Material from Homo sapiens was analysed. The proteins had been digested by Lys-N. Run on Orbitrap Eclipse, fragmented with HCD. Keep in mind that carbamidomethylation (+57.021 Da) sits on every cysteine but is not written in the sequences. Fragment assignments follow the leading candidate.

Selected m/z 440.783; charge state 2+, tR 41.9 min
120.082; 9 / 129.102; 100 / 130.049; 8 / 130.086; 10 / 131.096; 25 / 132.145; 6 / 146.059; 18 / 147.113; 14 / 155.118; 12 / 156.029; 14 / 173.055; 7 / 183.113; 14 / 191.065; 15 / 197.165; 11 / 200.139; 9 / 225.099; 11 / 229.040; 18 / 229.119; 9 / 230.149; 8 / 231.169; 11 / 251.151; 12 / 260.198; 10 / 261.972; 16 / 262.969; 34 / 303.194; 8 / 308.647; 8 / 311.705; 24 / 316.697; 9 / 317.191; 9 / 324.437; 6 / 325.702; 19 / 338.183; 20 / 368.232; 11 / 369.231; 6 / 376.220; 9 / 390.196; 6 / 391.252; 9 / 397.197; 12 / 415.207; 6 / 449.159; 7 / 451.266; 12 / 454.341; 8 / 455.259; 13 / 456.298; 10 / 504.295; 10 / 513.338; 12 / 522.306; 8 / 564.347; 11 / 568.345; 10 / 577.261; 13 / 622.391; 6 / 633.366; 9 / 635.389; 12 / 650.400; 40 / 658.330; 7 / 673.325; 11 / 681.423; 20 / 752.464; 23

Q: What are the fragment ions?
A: 231.169 [y2 +LV], 368.232 [y3 +H], 455.259 [y4 +S], 568.345 [y5 +L], 681.423 [y6 +I], 752.464 [y7 +A], 200.139 [b2 +KA], 513.338 [b5 +ILS], 650.400 [b6 +H], 325.702 [b6(2+)], 183.113 [b2-NH3], 633.366 [b6-NH3], 316.697 [b6-H2O(2+)], 317.191 [b6-NH3(2+)], 338.183 [LSH internal], 451.266 [ILSH internal]

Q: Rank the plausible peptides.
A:
* KAILSHLV, near certain, 99%

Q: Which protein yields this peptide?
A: DmX-like protein 1 (DMXL1, Q9Y485), residues 1343 to 1350; the same sequence is also encoded elsewhere (other genes: 1).

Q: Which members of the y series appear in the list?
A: y2, y3, y4, y5, y6 and y7.

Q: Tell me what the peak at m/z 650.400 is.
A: m/z 650.400 represents b6, namely the first 6 residues (KAILSH), charge 1+.

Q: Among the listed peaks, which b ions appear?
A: b2, b5 and b6.